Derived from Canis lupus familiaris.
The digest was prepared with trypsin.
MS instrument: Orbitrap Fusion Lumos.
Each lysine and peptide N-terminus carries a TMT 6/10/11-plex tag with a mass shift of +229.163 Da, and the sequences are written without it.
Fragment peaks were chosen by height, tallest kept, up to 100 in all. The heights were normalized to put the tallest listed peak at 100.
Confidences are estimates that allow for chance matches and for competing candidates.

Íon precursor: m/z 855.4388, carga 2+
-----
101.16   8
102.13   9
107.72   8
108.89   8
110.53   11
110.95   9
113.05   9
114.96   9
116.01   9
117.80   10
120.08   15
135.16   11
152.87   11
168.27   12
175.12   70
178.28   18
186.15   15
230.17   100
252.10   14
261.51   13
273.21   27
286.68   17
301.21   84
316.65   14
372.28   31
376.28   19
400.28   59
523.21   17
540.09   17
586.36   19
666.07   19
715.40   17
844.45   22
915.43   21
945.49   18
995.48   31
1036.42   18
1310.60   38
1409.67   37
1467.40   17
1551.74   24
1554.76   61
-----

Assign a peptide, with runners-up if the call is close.
AVWEETSFQLDR
Chance of being right: 99%
Other possibilities: none in contention

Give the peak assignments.
* 175.12 = y1+
* 995.48 = y8+
* 1310.60 = y10+
* 1409.67 = y11+
* 301.21 = b1+
* 400.28 = b2+
* 586.36 = b3+
* 715.40 = b4+
* 844.45 = b5+
* 945.49 = b6+
* 273.21 = a1+
* 372.28 = a2+
* 120.08 = imm F
* 230.17 = tag ion

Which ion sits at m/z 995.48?
m/z 995.48 = y8+; the last 8 residues (ETSFQLDR), charge 1+.

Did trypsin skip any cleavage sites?
There are none.

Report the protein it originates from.
Phosphoribosylformylglycinamidine synthase (PFAS, A0A8I3RP14), residues 1056 to 1067.

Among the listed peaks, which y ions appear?
y1, y8, y10 and y11.